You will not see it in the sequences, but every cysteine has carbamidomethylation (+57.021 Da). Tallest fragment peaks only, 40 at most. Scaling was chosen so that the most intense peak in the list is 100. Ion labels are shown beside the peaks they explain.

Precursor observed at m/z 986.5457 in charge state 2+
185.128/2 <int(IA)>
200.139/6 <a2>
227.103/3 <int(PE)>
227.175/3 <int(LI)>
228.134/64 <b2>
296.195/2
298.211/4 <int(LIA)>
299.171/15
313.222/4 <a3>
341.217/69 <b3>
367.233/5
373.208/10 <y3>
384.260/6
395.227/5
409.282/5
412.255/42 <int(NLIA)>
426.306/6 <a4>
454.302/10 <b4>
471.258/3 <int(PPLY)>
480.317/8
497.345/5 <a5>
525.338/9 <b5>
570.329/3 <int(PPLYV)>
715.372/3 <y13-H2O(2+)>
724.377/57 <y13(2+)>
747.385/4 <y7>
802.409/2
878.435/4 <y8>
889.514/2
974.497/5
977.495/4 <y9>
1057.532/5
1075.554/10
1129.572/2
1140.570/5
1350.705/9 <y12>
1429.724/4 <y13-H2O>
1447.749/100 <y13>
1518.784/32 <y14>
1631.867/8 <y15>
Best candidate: INLIAPPLYVMTTATPEK - 99%
PTMs: none
Intensity explained: 86%
Bond coverage: 9 of 17
Precursor neutral mass: 1971.077 Da
Order not shown by the fragments: I1-N2, P7-Y9, T12-T15, P16-K18

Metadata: Conditions of this sample: material: salivary glands (mature females); extract: soluble protein, trypsin digest. Protease used: trypsin. The data come from Q Exactive Plus.